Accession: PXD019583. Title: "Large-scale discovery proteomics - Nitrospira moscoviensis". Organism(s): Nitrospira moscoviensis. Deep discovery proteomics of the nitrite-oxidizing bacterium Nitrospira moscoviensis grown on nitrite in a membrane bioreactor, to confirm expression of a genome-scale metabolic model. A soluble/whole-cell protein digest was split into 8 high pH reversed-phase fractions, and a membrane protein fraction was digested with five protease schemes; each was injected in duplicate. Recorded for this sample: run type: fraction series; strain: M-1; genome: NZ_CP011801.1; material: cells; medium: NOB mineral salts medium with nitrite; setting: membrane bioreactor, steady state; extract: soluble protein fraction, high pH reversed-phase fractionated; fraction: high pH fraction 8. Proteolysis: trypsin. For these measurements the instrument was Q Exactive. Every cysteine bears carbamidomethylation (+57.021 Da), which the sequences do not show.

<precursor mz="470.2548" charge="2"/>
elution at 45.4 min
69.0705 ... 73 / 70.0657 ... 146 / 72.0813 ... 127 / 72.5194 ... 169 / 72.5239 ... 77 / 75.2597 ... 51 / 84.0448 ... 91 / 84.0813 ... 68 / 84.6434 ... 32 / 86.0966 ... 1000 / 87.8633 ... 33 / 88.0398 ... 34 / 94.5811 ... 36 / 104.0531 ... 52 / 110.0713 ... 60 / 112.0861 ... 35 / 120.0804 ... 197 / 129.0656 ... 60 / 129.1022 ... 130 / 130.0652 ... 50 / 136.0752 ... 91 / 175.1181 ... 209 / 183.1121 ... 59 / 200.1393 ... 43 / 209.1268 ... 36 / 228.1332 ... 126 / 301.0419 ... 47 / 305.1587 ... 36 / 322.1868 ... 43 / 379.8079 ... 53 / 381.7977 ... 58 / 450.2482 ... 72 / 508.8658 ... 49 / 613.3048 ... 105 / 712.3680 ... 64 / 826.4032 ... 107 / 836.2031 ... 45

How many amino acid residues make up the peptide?
A total of 7 residues.

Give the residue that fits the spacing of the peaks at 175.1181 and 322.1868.
The residue mass of phenylalanine (F) is 147.0684, which matches the gap of 147.0687.

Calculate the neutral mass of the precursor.
In daltons, 938.495, from (m/z − 1.00728) × 2.

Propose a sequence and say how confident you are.
INVYQFR
ID confidence: firm

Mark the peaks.
72.0813  immonium V
84.0448  immonium Q-NH3
86.0966  immonium L/I
112.0861  immonium R-NH3
120.0804  immonium F
136.0752  immonium Y
175.1181  y1
200.1393  a2
228.1332  b2
305.1587  y2-NH3
322.1868  y2
450.2482  y3
613.3048  y4
712.3680  y5

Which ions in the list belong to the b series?
b2.

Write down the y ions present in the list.
y1, y2, y3, y4 and y5.